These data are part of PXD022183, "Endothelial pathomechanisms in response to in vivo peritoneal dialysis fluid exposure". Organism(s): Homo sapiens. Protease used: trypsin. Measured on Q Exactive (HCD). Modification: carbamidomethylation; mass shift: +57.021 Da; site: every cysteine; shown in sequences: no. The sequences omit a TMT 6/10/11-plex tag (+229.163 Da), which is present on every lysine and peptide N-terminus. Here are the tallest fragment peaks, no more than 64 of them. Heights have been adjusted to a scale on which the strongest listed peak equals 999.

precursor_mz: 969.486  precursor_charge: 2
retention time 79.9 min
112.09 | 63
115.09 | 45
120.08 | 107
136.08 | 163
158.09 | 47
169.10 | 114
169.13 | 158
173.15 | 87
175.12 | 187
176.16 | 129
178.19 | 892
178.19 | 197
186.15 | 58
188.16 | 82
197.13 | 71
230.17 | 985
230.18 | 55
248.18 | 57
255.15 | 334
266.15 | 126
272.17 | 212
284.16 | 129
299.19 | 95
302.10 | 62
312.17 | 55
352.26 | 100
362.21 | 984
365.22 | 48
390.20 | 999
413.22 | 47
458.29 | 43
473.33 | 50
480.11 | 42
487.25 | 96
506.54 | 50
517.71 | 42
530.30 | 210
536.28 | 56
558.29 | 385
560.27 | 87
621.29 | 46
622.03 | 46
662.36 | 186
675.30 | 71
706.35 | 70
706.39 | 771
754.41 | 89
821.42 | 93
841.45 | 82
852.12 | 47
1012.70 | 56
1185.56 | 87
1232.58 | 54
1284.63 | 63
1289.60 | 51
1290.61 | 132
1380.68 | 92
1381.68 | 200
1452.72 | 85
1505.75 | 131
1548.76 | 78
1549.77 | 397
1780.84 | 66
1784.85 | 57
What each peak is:
175.12	y1
272.17	y2
536.28	y4
706.39	y6
821.42	y7
1380.68	y12
1548.76	y14
390.20	b1
487.25	b2
558.29	b3
754.41	b5
841.45	b6
1232.58	b9
1289.60	b10
158.09	y1-NH3
255.15	y2-NH3
362.21	a1
530.30	a3
169.10	int PA
169.13	int PV-CO
197.13	int PV
266.15	int PAP
284.16	int PVS
302.10	int EN[Deamidated]G
365.22	int PAPV
560.27	int PVSFE
675.30	int PVSFEN[Deamidated]
112.09	Imm-R-NH3
120.08	Imm-F
136.08	Imm-Y
230.17	whole tag
ID: CPAPVSFEN[Deamidated]GIYTPR
Estimated probability: 0.99
PTMs: deamidation on N9 | Monoisotopic mass: 1936.9556 Da | Intensity explained: 65% | Backbone bonds with an ion: 11 of 14 | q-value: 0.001 | From protein: Complement C2 (C2, P06681) | Organism: Homo sapiens